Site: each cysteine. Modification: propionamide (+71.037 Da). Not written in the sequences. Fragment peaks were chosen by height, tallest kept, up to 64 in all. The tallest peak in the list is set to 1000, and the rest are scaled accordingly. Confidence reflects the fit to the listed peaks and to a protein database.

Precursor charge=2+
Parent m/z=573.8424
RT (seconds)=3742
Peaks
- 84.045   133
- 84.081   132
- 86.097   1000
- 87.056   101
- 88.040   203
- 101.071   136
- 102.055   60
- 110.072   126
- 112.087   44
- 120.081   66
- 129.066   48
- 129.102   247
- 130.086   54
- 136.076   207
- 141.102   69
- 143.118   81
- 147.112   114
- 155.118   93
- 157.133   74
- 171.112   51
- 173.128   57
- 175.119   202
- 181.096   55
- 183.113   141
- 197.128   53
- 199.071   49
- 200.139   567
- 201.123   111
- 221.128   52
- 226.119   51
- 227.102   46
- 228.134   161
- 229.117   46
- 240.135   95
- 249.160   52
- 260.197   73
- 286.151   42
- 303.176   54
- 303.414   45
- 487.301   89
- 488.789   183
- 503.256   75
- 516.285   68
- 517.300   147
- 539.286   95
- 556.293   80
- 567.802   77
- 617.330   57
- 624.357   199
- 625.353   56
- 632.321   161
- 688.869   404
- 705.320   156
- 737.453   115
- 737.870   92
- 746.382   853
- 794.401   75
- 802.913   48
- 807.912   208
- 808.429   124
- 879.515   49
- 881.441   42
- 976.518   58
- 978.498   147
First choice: LGPAALHALGAR
Probability: 99%
Not ruled out: none close
Modified residues: none; Formula: C51H87N17O13; Calculated mass: 1145.6669 Da; Precursor error: +2.9 ppm; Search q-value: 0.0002; Source protein: ATPase family gene 2 protein homolog B (AFG2B, Q9BVQ7); Protein positions: 31-42; Measured neutral mass: 1145.670 Da; Order not fixed by the main ion series: A8-L9, G10-A11
Peak labels:
175.119 y1
303.176 y3
487.301 y5
624.357 y6
737.453 y7
879.515 y9
488.789 y10++
517.300 y11++
171.112 b2
286.151 y3-NH3
143.118 a2
226.119 int(GPA)
240.135 int(PAA)
86.097 imm L/I
110.072 imm H
112.087 imm R-NH3

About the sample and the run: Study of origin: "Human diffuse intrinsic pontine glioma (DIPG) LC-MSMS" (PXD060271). Species: Homo sapiens. Proteins were subjected to digestion with trypsin. Instrument and fragmentation method: Q Exactive HF, HCD.